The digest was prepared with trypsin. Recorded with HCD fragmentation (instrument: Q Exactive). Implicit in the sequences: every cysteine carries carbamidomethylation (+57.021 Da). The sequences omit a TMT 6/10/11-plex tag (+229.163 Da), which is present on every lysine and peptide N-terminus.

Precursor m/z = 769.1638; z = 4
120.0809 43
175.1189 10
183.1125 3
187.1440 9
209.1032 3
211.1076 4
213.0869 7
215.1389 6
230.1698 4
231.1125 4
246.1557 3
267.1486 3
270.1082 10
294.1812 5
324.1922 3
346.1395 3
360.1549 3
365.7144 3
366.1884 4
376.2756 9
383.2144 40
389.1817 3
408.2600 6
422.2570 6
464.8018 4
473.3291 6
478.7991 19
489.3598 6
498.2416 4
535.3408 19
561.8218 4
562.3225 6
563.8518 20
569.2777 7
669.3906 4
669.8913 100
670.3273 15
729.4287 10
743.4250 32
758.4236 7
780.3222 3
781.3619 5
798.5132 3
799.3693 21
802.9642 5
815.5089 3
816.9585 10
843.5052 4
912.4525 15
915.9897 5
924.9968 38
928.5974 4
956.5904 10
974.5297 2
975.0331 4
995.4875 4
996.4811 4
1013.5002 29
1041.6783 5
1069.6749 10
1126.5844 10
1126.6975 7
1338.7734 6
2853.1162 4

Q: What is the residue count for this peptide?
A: 25 residues long.

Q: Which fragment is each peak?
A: 120.0809 (F immonium), 175.1189 (y1), 187.1440 (int(IT-CO)), 209.1032 (int(HA)), 213.0869 (int(PD)), 215.1389 (int(IT)), 230.1698 (intact tag), 246.1557 (y2), 270.1082 (int(GPD)), 360.1549 (int(PDF)), 365.7144 (b4 2+), 366.1884 (y3-NH3), 383.2144 (y3), 422.2570 (b5 2+), 478.7991 (b6 2+), 498.2416 (y4), 535.3408 (b7 2+), 563.8518 (b8 2+), 569.2777 (y5), 669.8913 (b10 2+), 670.3273 (y6), 743.4250 (b11 2+), 781.3619 (y7-H2O), 799.3693 (y7), 815.5089 (a5), 816.9585 (b12 2+), 843.5052 (b5), 912.4525 (y8), 915.9897 (b14-H2O 2+), 924.9968 (b14 2+), 928.5974 (a6), 956.5904 (b6), 974.5297 (b15 2+), 975.0331 (b15 2+ 13C), 995.4875 (y9-H2O), 996.4811 (y9-NH3), 1013.5002 (y9), 1041.6783 (a7), 1069.6749 (b7), 1126.5844 (y10), 1126.6975 (b8), 1338.7734 (b10)

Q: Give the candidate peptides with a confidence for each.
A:
  RALCLLLGPDFFTDVITIETADHAR: 99%

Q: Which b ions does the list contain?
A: b4, b5, b6, b7, b8, b10, b11, b12, b14 and b15.

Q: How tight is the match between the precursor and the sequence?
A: The calculated value is m/z 769.1640, and the resulting error is -0.3 ppm.

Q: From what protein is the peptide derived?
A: Major vault protein (MVP, Q14764), residues 512 to 536.

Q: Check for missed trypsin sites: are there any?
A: 1, C-terminal to R1.